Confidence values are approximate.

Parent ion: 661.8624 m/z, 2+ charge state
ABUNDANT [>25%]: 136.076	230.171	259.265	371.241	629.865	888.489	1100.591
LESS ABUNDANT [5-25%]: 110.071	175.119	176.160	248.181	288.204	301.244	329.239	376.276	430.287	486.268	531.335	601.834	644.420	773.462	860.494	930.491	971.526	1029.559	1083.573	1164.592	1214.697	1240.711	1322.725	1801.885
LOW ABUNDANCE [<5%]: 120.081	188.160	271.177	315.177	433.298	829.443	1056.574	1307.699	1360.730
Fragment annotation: 175.119 [y1], 288.204 [y2], 329.239 [b1], 430.287 [b2], 531.335 [b3], 644.420 [b4], 773.462 [b5], 888.489 [b6], 271.177 [y2-17], 371.241 [y3-64], 486.268 [y4-64], 829.443 [y7-64], 930.491 [y8-64], 971.526 [b7-64], 301.244 [a1], 860.494 [a6], 629.865 [p-64^2], 1322.725 [p], 230.171 [whole tag]
Rank 1: (+229.16)-VTTLEN(+0.98)M(+15.99)IR, probability 0.99
Mods: a TMT 6/10/11-plex tag on the N-terminus, deamidation on N6 and oxidation on M7
Elemental formula: C53[13C]4H100N13[15N]O19S
Monoisotopic mass: 1321.7114 Da
Intensity explained: 54%
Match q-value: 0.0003
Source protein: Transcription elongation factor GreA (greA, P80240)
Organism: Bacillus subtilis
Observed mass: 1321.710 Da
Order taken from the database: none

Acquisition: The sample is from Bacillus subtilis PY79. Conditions of this sample: strain: PY79; material: mature spores; extract: high pH reversed-phase peptide fraction; fraction: 2. Proteolysis was carried out with trypsin. Instrument | Orbitrap Fusion.